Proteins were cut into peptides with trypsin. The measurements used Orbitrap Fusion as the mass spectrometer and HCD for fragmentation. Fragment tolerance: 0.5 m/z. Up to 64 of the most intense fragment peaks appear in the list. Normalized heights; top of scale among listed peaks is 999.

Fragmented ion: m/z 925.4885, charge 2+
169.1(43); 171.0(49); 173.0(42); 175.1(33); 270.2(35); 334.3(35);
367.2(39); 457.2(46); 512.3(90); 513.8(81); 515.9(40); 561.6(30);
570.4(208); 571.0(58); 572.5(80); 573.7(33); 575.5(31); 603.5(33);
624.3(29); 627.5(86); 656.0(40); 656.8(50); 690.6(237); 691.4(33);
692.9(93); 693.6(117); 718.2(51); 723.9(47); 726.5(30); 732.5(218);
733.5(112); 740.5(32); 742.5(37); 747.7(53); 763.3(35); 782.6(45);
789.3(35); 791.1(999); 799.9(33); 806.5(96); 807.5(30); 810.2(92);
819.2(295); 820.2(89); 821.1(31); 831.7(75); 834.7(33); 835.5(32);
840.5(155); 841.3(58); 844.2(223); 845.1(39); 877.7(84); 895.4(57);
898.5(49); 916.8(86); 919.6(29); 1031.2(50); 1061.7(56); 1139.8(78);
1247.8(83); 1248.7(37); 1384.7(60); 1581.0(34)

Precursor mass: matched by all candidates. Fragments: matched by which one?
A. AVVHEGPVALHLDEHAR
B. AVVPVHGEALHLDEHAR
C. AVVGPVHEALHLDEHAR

Selected: B, AVVPVHGEALHLDEHAR.

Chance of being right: 99%
Peak labels: y1 at 175.1 | b3 at 270.2 | b4 at 367.2 | y4 at 512.3 | a6 at 575.5 | b6 at 603.5 | y5 at 627.5 | y12^2 at 692.9 | y6 at 740.5 | y13^2 at 742.5 | y14^2 at 791.1 | y15^2 at 840.5 | y7 at 877.7 | p-H2O^2 at 916.8 | y9 at 1061.7 | y11 at 1247.8 | y11+i at 1248.7 | y12 at 1384.7 | y14 at 1581.0